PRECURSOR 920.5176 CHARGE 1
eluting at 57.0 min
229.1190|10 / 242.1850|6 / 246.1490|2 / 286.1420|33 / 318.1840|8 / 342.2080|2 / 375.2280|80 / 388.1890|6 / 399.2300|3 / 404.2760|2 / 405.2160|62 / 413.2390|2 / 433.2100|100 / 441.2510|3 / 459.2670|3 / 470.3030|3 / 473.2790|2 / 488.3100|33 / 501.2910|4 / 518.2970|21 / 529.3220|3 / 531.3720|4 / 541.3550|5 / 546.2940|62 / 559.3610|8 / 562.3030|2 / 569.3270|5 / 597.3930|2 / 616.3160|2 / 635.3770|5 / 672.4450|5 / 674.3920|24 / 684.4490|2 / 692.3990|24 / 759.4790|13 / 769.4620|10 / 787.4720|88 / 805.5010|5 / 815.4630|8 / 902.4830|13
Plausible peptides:
  DIGFIKLD	high
Modified residues: none; Error: +9.6 ppm; Cleavages seen: 7 of 7; Source protein: Small ribosomal subunit protein uS14 (RPS29, P62273); Protein positions: 49-56
Assigned peaks:
229.1190|10 = b_2 / 242.1850|6 = internal-IK / 246.1490|2 = n/a / 286.1420|33 = b_3 / 318.1840|8 = internal-IGF / 342.2080|2 = n/a / 375.2280|80 = y_3 / 388.1890|6 = n/a / 399.2300|3 = n/a / 404.2760|2 = n/a / 405.2160|62 = a_4 / 413.2390|2 = n/a / 433.2100|100 = b_4 / 441.2510|3 = n/a / 459.2670|3 = n/a / 470.3030|3 = y_4-H2O / 473.2790|2 = n/a / 488.3100|33 = y_4 / 501.2910|4 = n/a / 518.2970|21 = a_5 / 529.3220|3 = n/a / 531.3720|4 = n/a / 541.3550|5 = n/a / 546.2940|62 = b_5 / 559.3610|8 = n/a / 562.3030|2 = n/a / 569.3270|5 = n/a / 597.3930|2 = n/a / 616.3160|2 = n/a / 635.3770|5 = y_5 / 672.4450|5 = n/a / 674.3920|24 = b_6 / 684.4490|2 = n/a / 692.3990|24 = y_6 / 759.4790|13 = a_7 / 769.4620|10 = b_7-H2O / 787.4720|88 = b_7 / 805.5010|5 = y_7 / 815.4630|8 = n/a / 902.4830|13 = n/a

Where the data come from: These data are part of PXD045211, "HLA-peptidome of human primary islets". Sample from Homo sapiens. The sample: material: pancreatic islets; clinical group: non-diabetic donor; treatment: none (untreated); extract: HLA class I-bound peptides (W6/32 immunoprecipitation). There was no protease digestion in this experiment. For these measurements the instrument was timsTOF SCP.